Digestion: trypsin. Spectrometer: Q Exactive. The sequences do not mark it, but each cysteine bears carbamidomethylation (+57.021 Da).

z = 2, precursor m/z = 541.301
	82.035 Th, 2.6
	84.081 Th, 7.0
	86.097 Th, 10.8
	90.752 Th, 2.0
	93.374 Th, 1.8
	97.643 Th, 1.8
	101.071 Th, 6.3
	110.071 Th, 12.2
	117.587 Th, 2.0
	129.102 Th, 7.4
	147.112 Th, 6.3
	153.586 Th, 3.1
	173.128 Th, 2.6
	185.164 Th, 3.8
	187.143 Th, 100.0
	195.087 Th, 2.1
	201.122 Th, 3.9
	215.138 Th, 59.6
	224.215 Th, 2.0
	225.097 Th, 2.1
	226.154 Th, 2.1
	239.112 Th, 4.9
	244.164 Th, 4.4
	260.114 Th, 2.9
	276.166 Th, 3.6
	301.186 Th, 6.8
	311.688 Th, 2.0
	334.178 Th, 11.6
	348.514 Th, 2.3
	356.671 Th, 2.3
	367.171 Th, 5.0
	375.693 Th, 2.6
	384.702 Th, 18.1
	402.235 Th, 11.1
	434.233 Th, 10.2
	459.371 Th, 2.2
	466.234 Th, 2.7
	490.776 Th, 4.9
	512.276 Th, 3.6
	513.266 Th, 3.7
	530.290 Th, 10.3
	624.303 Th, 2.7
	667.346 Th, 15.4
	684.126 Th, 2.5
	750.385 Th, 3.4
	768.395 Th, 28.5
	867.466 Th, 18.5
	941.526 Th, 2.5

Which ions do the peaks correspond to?
147.112 [y1 +K], 244.164 [y2 +P], 301.186 [y3 +G], 402.235 [y4 +T], 530.290 [y5 +Q], 667.346 [y6 +H], 334.178 [y6(2+)], 768.395 [y7 +T], 384.702 [y7(2+)], 867.466 [y8 +V], 434.233 [y8(2+)], 490.776 [y9(2+) +L], 215.138 [b2 +TL], 129.102 [y1-18], 226.154 [y2-18], 512.276 [y5-18], 513.266 [y5-17], 750.385 [y7-18], 375.693 [y7-18(2+)], 187.143 [a2], 173.128 [VT-28 internal], 201.122 [VT internal], 239.112 [TH internal], 367.171 [THQ internal], 84.081 [imm K-17], 86.097 [imm L/I], 101.071 [imm Q], 110.071 [imm H]

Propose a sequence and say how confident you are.
TLVTHQTGPK 99%

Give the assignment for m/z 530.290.
That peak, m/z 530.290, is y5: the last 5 residues (QTGPK), charge 1+.

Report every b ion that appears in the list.
b2.